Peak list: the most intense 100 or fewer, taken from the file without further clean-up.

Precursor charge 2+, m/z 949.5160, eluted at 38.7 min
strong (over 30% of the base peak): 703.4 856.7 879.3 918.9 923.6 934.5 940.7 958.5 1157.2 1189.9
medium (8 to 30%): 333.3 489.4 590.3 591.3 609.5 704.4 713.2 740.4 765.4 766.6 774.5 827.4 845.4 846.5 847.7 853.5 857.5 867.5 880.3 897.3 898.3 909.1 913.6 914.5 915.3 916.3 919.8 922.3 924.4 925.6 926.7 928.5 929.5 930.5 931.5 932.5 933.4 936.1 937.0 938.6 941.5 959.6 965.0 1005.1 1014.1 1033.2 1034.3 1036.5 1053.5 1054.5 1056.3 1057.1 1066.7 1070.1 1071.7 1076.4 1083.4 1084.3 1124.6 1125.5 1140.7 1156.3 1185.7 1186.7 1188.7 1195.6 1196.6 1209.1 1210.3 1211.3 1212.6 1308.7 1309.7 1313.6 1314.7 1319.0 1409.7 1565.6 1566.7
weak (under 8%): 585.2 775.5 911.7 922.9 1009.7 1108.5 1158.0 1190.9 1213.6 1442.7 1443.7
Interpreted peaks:
mz,ion
333.3,y3
489.4,y5
590.3,y6
703.4,y7
774.5,y8
845.4,y9
958.5,y10
1071.7,y11
1185.7,y12
1313.6,y13
1442.7,y14
856.7,y17^2
585.2,b6
713.2,b7
827.4,b8
1053.5,b10
1124.6,b11
1195.6,b12
1308.7,b13
1409.7,b14
922.3,b9-H2O
940.7,parent-H2O^2
591.3,y6 M+1
704.4,y7 M+1
775.5,y8 M+1
846.5,y9 M+1
959.6,y10 M+1
1054.5,b10 M+1
1125.5,b11 M+1
1196.6,b12 M+1
1309.7,b13 M+1
1314.7,y13 M+1
1443.7,y14 M+1
Putative peptide: ADPTAEQNILAALTGVSVK
Assignment confidence: 99%
Modifications: none; Calculated monoisotopic mass: 1897.0157 Da; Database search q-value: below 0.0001; Precursor neutral mass: 1897.017 Da; Order taken from the database: A1-D2, P3-A5, G15-V16, S17-K19

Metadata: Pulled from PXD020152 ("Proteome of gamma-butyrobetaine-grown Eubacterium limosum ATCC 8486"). Species: Eubacterium limosum. Recorded for this sample: strain: ATCC 8486; genome: CP019962.1; material: cells; treatment: gamma-butyrobetaine as growth substrate; dose: 50 mM; medium: defined anaerobic low salt medium. Proteins were digested with trypsin. The data come from Orbitrap Fusion. Fragments were measured at unit resolution, so match them within 0.5 m/z.